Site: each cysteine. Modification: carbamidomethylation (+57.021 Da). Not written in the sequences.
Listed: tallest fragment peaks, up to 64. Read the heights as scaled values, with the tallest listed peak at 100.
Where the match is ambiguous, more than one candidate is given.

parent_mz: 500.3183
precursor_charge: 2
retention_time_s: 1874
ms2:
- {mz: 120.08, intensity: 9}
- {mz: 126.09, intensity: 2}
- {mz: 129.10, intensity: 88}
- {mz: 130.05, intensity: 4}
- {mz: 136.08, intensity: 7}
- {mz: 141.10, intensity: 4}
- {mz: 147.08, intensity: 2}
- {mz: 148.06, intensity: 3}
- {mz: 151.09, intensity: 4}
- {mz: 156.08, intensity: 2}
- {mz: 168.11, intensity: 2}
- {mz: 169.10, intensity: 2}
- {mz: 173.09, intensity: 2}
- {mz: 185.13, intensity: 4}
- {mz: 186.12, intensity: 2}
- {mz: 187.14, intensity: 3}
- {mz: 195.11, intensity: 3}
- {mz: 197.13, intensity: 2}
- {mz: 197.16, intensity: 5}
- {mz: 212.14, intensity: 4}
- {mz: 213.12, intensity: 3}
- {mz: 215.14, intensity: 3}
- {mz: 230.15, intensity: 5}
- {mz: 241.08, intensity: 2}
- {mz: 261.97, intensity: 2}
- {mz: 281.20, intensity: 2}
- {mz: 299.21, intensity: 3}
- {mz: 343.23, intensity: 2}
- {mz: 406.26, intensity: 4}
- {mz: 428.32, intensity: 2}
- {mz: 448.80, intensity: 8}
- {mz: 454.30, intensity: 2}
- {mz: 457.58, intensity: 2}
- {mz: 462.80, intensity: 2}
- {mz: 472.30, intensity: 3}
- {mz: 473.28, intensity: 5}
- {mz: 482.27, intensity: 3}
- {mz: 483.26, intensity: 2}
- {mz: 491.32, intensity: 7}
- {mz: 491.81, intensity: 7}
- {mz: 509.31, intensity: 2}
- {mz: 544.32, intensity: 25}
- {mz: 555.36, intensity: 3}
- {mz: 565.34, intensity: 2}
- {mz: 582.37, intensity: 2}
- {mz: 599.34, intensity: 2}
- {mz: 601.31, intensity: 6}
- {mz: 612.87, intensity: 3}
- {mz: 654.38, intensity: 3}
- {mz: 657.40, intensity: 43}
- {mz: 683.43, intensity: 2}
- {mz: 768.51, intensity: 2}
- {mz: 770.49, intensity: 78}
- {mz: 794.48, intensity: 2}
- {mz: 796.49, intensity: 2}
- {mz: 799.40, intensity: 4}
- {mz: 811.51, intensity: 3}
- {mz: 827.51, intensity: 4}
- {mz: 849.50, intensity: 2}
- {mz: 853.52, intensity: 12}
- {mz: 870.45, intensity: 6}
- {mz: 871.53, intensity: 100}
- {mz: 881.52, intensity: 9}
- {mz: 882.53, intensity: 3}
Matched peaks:
m/z 871.53: y8
m/z 770.49: y7
m/z 657.40: y6
m/z 544.32: y5
m/z 853.52: y8-H2O
m/z 230.15: b2
m/z 473.28: y4
m/z 212.14: b2-H2O
m/z 185.13: int(LA)
m/z 406.26: b7²⁺
m/z 811.51: b7
m/z 215.14: int(TL)
m/z 213.12: b2-NH3
m/z 187.14: int(TL-CO)
m/z 462.80: b8²⁺
m/z 197.13: int(TL-H2O)
m/z 794.48: b7-NH3
m/z 343.23: b3
Sequences that fit:
* KTLLARQIG | 0.99
Chemical formula: C44H82N14O12 | Error: -1.6 ppm | Protein match: Vesicle-fusing ATPase (NSF, P46459) | Residues: 266-274 | Protein's organism: Homo sapiens | Neutral mass: 998.622 Da

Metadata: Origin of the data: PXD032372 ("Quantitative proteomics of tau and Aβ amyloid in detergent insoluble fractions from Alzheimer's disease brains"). The sample was prepared from Homo sapiens. Sample conditions: material: frontal cortex; clinical group: Alzheimer's disease. The digestion used Lys-N. MS2 spectra: HCD, acquired on Orbitrap Eclipse.